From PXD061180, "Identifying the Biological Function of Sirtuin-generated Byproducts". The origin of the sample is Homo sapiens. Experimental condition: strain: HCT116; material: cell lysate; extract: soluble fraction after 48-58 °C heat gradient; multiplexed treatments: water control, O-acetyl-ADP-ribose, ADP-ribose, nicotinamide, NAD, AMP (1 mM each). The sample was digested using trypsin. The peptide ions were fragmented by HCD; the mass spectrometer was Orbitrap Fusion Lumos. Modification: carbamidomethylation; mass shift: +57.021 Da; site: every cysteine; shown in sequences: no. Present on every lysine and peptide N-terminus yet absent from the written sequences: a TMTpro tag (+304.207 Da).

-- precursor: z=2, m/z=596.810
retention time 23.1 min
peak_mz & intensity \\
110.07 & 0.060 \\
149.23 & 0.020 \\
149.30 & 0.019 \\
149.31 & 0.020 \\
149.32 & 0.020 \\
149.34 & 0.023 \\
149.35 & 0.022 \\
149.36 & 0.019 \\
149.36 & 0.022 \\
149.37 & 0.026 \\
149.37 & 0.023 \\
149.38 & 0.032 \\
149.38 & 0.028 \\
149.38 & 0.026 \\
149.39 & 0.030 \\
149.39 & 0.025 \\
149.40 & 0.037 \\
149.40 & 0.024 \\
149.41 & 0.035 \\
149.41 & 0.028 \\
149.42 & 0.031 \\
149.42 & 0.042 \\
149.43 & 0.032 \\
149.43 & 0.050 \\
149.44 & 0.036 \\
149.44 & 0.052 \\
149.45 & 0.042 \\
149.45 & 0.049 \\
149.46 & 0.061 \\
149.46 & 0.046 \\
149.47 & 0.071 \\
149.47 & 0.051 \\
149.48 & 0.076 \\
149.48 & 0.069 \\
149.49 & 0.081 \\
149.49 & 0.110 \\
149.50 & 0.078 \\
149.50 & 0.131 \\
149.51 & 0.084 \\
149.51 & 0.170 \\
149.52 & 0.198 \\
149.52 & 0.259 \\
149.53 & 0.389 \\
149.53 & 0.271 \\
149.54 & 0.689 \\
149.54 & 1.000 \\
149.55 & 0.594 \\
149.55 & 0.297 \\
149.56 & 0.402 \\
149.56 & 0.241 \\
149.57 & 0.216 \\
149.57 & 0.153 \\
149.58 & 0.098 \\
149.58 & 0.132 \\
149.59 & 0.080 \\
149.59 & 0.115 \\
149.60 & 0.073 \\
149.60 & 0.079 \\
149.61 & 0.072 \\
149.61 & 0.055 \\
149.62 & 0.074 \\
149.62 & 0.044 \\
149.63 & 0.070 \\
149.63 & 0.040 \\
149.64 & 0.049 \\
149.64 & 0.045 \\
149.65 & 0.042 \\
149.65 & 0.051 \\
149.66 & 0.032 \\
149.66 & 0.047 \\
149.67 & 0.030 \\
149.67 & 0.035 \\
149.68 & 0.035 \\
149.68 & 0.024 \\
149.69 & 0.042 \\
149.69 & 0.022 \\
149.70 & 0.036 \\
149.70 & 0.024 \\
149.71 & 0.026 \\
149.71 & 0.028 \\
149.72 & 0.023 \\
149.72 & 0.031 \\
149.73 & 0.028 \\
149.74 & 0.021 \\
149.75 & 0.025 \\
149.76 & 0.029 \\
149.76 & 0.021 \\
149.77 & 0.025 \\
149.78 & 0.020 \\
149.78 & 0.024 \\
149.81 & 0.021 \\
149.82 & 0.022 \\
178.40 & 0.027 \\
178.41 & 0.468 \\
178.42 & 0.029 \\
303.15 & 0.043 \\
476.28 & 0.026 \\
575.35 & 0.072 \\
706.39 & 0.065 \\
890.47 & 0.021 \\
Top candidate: unknown